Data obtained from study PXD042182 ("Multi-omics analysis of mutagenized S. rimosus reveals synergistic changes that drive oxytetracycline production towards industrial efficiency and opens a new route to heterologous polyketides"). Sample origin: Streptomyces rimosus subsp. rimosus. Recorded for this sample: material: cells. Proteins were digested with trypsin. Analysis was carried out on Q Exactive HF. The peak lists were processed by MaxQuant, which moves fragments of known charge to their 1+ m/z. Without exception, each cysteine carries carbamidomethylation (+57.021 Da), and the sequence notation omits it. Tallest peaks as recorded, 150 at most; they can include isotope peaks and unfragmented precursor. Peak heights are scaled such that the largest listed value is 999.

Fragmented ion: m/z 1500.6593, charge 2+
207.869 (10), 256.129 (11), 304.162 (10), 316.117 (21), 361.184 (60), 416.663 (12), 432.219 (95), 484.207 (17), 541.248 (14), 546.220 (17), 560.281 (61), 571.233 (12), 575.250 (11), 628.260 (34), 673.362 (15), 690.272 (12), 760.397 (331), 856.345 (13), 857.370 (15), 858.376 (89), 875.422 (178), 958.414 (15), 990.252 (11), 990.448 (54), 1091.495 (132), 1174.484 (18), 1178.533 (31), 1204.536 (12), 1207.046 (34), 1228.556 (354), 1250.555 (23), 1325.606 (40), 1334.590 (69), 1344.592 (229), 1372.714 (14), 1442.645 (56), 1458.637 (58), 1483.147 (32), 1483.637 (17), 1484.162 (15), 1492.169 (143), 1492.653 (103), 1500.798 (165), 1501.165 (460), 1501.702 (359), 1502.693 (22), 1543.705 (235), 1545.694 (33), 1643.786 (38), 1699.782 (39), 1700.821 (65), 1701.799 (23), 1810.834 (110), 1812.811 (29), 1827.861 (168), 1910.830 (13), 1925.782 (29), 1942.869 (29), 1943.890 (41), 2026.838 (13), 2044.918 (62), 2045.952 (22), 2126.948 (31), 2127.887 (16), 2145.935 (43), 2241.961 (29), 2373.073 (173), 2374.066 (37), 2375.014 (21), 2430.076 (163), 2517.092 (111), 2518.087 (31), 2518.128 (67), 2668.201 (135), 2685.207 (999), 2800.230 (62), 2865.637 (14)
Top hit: AEDPASGPMTTDQGVTVDHTDDSLQAGER, 0.99
Mass error: -0.3 ppm; Explained intensity: 64%; Bonds covered: 21 of 28; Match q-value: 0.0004; From protein: Catalase (katE, A0ABY3ZCM1); Location: 14-42; Residues the ladder does not order: A1-E2, P4-A5, P8-M9, G14-V15, V17-D18, E28-R29
Interpreted peaks:
304.162 y2
361.184 y3
432.219 y4
560.281 y5
673.362 y6
760.397 y7
875.422 y8
990.448 y9
1091.495 y10
1228.556 y11
1442.645 y13
1543.705 y14
1699.782 y16
1827.861 y17
1942.869 y18
2373.073 y22
2430.076 y23
2517.092 y24
2685.207 y26
2800.230 y27
316.117 b3
484.207 b5
571.233 b6
628.260 b7
856.345 b9
1810.834 y17-NH3
2126.948 y20-H2O
1178.533 y22-NH3++
1207.046 y23-NH3++
1250.555 y24-NH3++
2668.201 y26-NH3
1334.590 y26-NH3++
1492.169 p-NH3++
256.129 internal PAS
541.248 internal PASGPM
546.220 internal PMTTD
2374.066 y22 M+1
2518.087 y24 M+1